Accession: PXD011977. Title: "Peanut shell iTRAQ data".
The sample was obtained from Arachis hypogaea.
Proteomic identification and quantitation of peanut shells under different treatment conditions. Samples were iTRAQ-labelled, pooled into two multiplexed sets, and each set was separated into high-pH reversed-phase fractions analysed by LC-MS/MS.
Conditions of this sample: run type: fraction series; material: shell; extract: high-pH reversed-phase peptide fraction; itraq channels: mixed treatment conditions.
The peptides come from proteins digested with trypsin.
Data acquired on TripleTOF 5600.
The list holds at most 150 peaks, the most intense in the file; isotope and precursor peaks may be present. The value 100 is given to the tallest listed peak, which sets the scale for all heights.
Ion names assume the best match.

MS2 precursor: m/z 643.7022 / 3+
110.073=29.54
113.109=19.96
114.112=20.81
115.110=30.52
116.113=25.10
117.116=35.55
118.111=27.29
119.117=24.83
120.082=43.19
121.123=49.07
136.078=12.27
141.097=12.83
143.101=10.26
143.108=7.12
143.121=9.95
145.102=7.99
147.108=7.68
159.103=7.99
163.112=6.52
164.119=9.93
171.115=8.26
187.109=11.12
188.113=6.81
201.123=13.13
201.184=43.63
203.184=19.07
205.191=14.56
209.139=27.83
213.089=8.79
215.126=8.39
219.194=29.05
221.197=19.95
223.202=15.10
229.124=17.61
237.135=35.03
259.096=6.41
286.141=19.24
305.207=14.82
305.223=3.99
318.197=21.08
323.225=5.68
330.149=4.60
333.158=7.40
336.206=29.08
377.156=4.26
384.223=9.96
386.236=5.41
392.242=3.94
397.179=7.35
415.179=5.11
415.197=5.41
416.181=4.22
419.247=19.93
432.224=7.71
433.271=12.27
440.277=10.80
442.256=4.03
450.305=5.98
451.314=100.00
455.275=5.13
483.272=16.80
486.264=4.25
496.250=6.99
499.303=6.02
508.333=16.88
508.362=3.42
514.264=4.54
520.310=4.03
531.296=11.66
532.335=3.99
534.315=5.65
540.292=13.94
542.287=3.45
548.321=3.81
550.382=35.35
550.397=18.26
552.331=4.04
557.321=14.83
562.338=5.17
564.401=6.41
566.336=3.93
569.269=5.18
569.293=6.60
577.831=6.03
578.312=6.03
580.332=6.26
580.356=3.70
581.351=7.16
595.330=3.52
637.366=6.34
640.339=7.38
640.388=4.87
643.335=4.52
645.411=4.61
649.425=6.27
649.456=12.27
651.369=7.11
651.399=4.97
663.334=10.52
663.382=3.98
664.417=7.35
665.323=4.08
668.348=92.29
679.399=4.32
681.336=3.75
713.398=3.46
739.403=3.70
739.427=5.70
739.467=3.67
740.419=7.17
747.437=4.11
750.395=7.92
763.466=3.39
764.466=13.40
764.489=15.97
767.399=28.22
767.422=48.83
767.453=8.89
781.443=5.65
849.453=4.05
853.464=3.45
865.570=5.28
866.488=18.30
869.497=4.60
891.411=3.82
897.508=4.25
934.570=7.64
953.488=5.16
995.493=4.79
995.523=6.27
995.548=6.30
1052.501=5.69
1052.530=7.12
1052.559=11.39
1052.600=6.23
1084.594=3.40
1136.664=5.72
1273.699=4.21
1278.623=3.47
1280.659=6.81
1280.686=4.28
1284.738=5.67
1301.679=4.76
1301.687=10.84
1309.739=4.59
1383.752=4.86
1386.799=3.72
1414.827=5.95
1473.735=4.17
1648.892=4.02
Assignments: 451.314 is y1, 668.348 is b6, 767.422 is b7, 117.116 is tag reporter, 550.382 is y2, 237.135 is b2, 115.110 is tag reporter, 110.073 is imm H, 336.206 is b3, 209.139 is a2, 118.111 is tag reporter, 116.113 is tag reporter, 119.117 is tag reporter, 318.197 is b3-H2O, 114.112 is tag reporter, 113.109 is tag reporter, 286.141 is int VEG, 866.488 is b8, 483.272 is b4, 764.489 is y4, 540.292 is b5, 649.456 is y3, 1052.559 is b10, 384.223 is int GQVV, 171.115 is int GL, 750.395 is b7-NH3, 432.224 is int VFGQ, 934.570 is y6, 333.158 is int FGQ, 1280.659 is b12, 995.523 is b9, 739.427 is a7, 455.275 is a4, 415.179 is int EGLD, 849.453 is b8-NH3
What it could be:
1. HVVFGQVVEGLDVVK(itraq8) - 99%
Calculated mass: 1928.1038 Da; Share of listed intensity explained: 45%; Backbone bonds with an ion: 13 of 14; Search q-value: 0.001; Protein's organism: Arachis hypogaea; Precursor neutral mass: 1928.085 Da